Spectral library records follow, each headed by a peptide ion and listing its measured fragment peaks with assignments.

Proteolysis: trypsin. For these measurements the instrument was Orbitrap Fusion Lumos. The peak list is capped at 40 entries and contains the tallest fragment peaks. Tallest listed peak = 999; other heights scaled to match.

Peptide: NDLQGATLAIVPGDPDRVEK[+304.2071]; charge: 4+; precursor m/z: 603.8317
201.123 49
226.812 62
226.828 102
230.077 55 b2
305.214 41 tag ion
312.154 62
343.161 66 b3
418.269 87 y4 2+
439.254 43
439.575 161 y9 3+
451.319 152 y1
459.759 44
523.806 49
524.308 677 y6 2+
581.823 42 y7 2+
610.333 150 y8 2+
650.332 226
658.858 999 y9 2+
682.314 49 b7-H2O
700.321 59 b7
708.394 119 y10 2+
714.934 57
763.414 348
764.418 420
764.938 42 y11 2+
795.397 68 b8-H2O
809.442 47
866.436 66 b9-H2O
867.420 60 b9-NH3
876.496 70
877.501 139
884.448 77 b9
886.472 52
889.483 77
892.485 47
1005.535 77
1006.543 256
1158.579 79
1159.586 104
1161.588 52
Assignment confidence: 99%

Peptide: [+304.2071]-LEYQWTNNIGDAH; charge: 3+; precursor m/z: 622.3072
110.071 110 imm. H
136.076 347 imm. Y
156.077 242 y1
159.092 460 imm. W
216.098 64 TN internal
226.822 169
227.114 223 y2
229.093 55 NN internal
270.124 28
292.129 50 YQ internal
305.214 55 tag ion
330.140 42 TNN internal
342.141 55 y3
353.156 28
381.152 32 y4-H2O
390.304 79 a1
399.162 310 y4
418.299 280 b1
451.321 30
512.246 106 y5
519.346 77 a2
546.337 41
547.342 999 b2
609.261 27 y6-NH3
626.290 67 y6
682.409 90 a3
709.404 31
710.405 388 b3
723.303 47 y7-NH3
727.432 105
740.332 95 y7
810.469 92 a4
823.373 29 y8-H2O
824.355 35 y8-NH3
838.463 442 b4
841.379 117 y8
978.519 38
996.538 30
1024.543 27 b5
1027.455 28 y9
Assignment confidence: 99%